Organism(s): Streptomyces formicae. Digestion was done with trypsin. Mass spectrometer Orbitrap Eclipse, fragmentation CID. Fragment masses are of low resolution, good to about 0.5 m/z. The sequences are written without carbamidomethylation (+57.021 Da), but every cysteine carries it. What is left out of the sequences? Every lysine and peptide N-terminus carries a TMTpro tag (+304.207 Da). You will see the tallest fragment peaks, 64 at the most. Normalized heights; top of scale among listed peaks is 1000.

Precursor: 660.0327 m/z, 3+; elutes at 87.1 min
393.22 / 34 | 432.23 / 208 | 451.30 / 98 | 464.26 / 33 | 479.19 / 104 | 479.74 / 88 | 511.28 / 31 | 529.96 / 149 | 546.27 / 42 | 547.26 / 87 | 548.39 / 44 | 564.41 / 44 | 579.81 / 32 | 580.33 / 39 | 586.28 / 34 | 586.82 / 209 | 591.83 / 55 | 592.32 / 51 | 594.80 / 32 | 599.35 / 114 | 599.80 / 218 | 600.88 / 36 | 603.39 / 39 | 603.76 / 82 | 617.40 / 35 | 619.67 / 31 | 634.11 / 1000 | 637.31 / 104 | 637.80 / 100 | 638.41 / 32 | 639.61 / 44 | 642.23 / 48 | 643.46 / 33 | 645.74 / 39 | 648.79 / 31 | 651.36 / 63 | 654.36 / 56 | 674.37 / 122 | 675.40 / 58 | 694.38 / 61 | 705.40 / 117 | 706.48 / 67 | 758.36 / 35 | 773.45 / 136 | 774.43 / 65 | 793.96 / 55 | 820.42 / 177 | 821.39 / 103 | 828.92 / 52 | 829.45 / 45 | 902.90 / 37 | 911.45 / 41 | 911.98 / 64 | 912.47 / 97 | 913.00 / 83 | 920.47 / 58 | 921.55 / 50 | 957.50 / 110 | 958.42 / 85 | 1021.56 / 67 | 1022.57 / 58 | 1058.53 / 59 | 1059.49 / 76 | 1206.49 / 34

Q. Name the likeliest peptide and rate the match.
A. LQAGVFTHDLQAAFR
P(correct): 0.99

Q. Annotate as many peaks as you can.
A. y7 = 820.42, y9(2+) = 529.96, b5 = 773.45, b4 = 674.37, y6 = 705.40, b3-18 = 599.35, y8 = 957.50, y8(2+) = 479.19, b9(2+) = 637.31, y7 13C = 821.39, y8 13C = 958.42, y10(2+) = 603.76, b7 = 1021.56, y6 13C = 706.48, b5 13C = 774.43, y9 = 1058.53, b4 13C = 675.40, b6 = 920.47, b13(2+) = 828.92, y5 = 592.32, b2 = 546.27, b3 = 617.40, y3 = 393.22, y4 = 464.26, b8(2+) = 579.81, b7(2+) = 511.28

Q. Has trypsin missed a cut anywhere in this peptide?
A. No missed sites.